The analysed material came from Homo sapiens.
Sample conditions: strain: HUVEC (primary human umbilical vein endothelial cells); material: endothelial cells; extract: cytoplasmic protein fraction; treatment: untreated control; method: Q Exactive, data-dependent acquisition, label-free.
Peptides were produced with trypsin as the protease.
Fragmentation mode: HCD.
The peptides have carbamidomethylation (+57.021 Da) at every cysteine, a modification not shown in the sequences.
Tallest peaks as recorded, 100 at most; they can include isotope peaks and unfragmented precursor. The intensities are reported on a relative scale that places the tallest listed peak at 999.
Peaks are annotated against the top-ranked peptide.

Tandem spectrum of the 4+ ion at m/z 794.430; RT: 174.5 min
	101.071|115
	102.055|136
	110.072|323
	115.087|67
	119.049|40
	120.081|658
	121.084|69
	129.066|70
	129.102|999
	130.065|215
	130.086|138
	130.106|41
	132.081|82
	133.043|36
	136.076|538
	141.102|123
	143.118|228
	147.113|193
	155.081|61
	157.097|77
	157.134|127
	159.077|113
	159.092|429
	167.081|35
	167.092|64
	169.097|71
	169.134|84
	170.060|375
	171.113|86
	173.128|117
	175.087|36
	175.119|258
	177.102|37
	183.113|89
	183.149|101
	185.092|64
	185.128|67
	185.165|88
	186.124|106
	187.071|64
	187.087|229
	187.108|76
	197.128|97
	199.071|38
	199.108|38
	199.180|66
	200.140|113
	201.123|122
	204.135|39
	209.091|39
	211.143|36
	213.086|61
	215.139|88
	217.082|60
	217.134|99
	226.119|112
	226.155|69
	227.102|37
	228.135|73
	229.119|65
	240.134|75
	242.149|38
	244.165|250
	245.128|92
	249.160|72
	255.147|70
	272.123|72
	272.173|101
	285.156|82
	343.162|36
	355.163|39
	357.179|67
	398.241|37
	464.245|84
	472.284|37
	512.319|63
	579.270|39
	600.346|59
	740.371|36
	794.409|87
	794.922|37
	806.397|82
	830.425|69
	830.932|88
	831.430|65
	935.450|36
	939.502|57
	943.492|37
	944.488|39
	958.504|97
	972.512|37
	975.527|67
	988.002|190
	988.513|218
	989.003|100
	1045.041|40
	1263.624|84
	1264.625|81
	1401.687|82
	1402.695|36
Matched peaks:
m/z 101.071: immonium Q
m/z 102.055: immonium E
m/z 120.081: immonium F
m/z 121.084: immonium F 13C
m/z 175.119: y1
m/z 228.135: y4-NH3²⁺
m/z 255.147: y2-NH3
m/z 272.173: y2
m/z 472.284: y4
m/z 512.319: b4
m/z 600.346: b10²⁺
m/z 830.425: y15²⁺
m/z 830.932: y15²⁺ 13C
m/z 831.430: y15²⁺ 13C2
m/z 939.502: y17²⁺
m/z 958.504: b8
m/z 988.002: y18²⁺
Plausible peptides:
1. RLLEFNQGKLPFAAAQIGNSFRNEISPR isolated at M+1: 85%
Mods: none | Calculated monoisotopic mass: 3172.6894 Da | Share of listed intensity explained: 20% | Protein: Glycine--tRNA ligase (GARS1, P41250) | Position in protein: 310-337 | Neutral mass: 3173.691 Da (M+1 peak) | Stretches of unproven order: R1-E4, F5-G8, K9-L10, F12-A13, A14-E24, I25-S26